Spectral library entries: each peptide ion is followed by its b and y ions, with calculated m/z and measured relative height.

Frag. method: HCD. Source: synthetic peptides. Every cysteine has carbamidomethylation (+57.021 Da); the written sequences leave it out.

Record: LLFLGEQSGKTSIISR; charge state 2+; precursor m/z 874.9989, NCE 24
175.119;10 = y1
227.175;32 = b2
262.151;17 = y2
374.244;47 = b3
375.235;23 = y3
431.261;3 = y8^2
487.328;9 = b4
488.319;6 = y4
544.349;4 = b5
575.351;15 = y5
603.328;7 = y11^2
631.839;30 = y12^2
673.392;13 = b6
676.399;20 = y6
688.381;44 = y13^2
761.915;100 = y14^2
801.451;10 = b7
804.494;6 = y7
818.457;17 = y15^2
861.515;29 = y8
888.483;5 = b8
948.547;35 = y9
1073.599;6 = b10
1076.606;31 = y10
1174.647;6 = b11
1205.648;16 = y11
1262.670;62 = y12
1374.763;5 = b13
1375.754;20 = y13
1487.847;6 = b14
1522.822;9 = y14

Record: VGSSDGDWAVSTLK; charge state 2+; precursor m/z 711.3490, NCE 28
147.113;51 = y1
157.097;46 = b2
244.129;29 = b3
260.197;48 = y2
331.161;8 = b4
361.245;21 = y3
446.188;22 = b5
448.277;100 = y4
547.345;35 = y5
589.788;15 = y11^2
618.237;10 = b7
618.382;60 = y6
633.304;29 = y12^2
661.815;17 = y13^2
804.461;67 = y7
919.488;22 = y8
976.510;71 = y9
1091.537;60 = y10
1178.569;43 = y11
1265.601;23 = y12
1322.622;35 = y13

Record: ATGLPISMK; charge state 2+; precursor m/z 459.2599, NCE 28
147.113;6 = y1
173.092;22 = b2
230.114;6 = b3
278.153;3 = y2
288.165;11 = y5^2
343.198;3 = b4
344.707;2 = y6^2
365.185;15 = y3
423.741;3 = y8^2
478.269;3 = y4
575.322;100 = y5
688.406;6 = y6
745.428;73 = y7
846.475;8 = y8

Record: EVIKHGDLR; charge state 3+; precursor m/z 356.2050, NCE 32
175.119;15 = y1
229.118;1 = b2
288.203;100 = y2
299.159;58 = y5^2
363.206;13 = y6^2
403.230;5 = y3
419.748;5 = y7^2
446.748;1 = b8^2
460.251;34 = y4
469.283;1 = y8^2
597.310;46 = y5
725.405;6 = y6
838.489;1 = y7